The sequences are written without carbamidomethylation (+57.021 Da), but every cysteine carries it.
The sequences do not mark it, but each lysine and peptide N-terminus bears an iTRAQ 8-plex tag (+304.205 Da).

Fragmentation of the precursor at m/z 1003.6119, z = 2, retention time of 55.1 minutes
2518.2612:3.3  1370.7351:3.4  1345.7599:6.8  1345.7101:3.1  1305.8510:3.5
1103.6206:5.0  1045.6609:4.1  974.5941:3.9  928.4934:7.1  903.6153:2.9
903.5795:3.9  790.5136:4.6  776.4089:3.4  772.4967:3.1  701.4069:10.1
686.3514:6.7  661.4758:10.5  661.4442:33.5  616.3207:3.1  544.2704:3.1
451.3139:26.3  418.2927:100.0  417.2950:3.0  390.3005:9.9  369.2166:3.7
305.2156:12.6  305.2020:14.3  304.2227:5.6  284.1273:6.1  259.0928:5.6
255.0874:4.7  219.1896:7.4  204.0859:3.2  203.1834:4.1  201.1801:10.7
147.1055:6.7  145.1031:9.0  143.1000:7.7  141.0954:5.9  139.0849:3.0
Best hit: IPADIFAALEPIK (near certain, 99%)
Mods: only the fixed ones; Formula: C81[13C]14H156N20[15N]2O24; Cleavages seen: 7 of 12; Protein: Methylenetetrahydrofolate reductase (Ahy_A01g003736, A0A445ETR1); Residues: 243-255; Stretches of unproven order: P2-D4, I5-F6, L9-E10, P11-I12
Assignments: y1 +K at 451.3139, y3 +PI at 661.4442, y5 +LE at 903.5795, y6 +A at 974.5941, y7 +A at 1045.6609, b1 +I at 418.2927, b4 +PAD at 701.4069, b8 at 1103.6206, b10 +LE at 1345.7599, y4-18 at 772.4967, a1 at 390.3005, PADIF internal at 544.2704

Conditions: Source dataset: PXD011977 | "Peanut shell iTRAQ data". The material is from Arachis hypogaea. The sample: run type: fraction series; material: shell; extract: high-pH reversed-phase peptide fraction; itraq channels: mixed treatment conditions. For digestion, trypsin was used. Source instrument: TripleTOF 5600.